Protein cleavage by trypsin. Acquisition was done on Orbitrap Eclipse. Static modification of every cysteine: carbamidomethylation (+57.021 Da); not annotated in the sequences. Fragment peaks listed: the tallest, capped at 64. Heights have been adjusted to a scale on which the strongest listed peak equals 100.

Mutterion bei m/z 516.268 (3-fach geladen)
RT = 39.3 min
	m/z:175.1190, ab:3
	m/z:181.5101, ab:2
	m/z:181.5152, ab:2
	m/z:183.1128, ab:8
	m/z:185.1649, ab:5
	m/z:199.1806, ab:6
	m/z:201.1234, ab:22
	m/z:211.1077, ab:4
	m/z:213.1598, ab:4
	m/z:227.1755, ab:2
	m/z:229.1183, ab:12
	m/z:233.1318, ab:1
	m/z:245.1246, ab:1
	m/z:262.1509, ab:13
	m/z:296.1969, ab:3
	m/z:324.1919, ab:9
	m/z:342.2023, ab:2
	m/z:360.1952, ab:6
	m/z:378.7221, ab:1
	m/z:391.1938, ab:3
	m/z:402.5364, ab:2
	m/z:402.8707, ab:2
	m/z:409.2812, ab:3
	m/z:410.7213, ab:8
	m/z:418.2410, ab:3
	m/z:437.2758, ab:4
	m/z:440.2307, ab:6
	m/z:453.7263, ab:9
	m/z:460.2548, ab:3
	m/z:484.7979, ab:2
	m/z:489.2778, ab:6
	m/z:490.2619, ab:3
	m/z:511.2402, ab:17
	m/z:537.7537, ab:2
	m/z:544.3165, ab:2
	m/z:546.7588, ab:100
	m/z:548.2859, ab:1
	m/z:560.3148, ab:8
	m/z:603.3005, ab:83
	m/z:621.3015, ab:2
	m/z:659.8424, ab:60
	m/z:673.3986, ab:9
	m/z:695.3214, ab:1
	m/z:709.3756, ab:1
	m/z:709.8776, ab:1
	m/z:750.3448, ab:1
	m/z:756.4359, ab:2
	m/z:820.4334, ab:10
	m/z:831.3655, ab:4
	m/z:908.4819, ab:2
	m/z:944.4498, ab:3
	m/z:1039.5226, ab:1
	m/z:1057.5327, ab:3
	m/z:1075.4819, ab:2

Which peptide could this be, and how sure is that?
EVIIADREMVESR (confidence 0.99)

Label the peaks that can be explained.
175.1190 = y1, 185.1649 = internal VI-CO, 199.1806 = internal II-CO, 201.1234 = a2, 211.1077 = b2-H2O, 213.1598 = internal VI, 227.1755 = internal II, 229.1183 = b2, 245.1246 = y2-NH3, 262.1509 = y2, 324.1919 = b3-H2O, 342.2023 = b3, 391.1938 = y3, 402.5364 = y10³⁺, 402.8707 = y10³⁺ iso1, 437.2758 = b4-H2O, 440.2307 = y11³⁺, 453.7263 = y7²⁺, 490.2619 = y4, 511.2402 = y8²⁺, 537.7537 = y9-H2O²⁺, 546.7588 = y9²⁺, 603.3005 = y10²⁺, 621.3015 = y5, 659.8424 = y11²⁺, 709.3756 = y12²⁺, 709.8776 = y12²⁺ iso1, 750.3448 = y6, 908.4819 = b8-H2O, 1039.5226 = b9-H2O, 1057.5327 = b9, 1075.4819 = y9-NH3